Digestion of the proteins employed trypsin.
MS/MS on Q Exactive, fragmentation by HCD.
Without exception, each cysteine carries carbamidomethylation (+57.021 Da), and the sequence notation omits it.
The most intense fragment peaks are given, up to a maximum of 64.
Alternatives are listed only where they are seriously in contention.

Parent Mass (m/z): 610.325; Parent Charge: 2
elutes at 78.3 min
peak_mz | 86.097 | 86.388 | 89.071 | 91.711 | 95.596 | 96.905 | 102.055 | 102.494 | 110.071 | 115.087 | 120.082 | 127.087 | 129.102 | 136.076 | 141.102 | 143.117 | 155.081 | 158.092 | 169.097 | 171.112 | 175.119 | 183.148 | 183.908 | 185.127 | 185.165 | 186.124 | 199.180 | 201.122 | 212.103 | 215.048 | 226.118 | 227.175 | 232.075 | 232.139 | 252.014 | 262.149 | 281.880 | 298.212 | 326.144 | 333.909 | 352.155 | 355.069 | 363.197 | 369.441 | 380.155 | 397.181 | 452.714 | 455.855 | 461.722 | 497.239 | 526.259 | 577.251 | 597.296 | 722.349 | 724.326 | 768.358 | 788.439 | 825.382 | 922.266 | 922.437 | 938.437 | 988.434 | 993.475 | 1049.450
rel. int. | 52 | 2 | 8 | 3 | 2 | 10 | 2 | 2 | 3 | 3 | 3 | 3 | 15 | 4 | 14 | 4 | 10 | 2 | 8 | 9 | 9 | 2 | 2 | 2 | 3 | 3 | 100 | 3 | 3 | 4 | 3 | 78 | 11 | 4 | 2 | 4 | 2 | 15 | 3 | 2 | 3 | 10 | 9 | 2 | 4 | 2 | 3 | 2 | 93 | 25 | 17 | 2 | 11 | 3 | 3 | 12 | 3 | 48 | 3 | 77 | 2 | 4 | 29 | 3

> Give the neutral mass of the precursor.
Mass (neutral) 1218.635 Da, computed as (m/z − 1.00728) × 2.

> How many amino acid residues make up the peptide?
It has 12 residues.

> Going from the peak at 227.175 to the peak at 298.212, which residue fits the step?
The peaks are 71.037 apart, matching alanine (A) with residue mass 71.037.

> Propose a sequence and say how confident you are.
LIAPGGNAYTSR
P(correct): 0.99

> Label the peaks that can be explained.
imm L/I = 86.10 | int PG-CO = 127.09 | imm Y = 136.08 | int AP-CO = 141.10 | int PG = 155.08 | y1-NH3 = 158.09 | int AP = 169.10 | y1 = 175.12 | int IA = 185.13 | a2 = 199.18 | int PGG = 212.10 | int APG = 226.12 | b2 = 227.18 | y2 = 262.15 | b3 = 298.21 | int PGGN = 326.14 | y3 = 363.20 | int PGGNA = 397.18 | y9-H2O++ = 452.71 | y9++ = 461.72 | y10++ = 497.24 | y4 = 526.26 | y5 = 597.30 | y7 = 768.36 | y8 = 825.38 | y9 = 922.44 | y10 = 993.48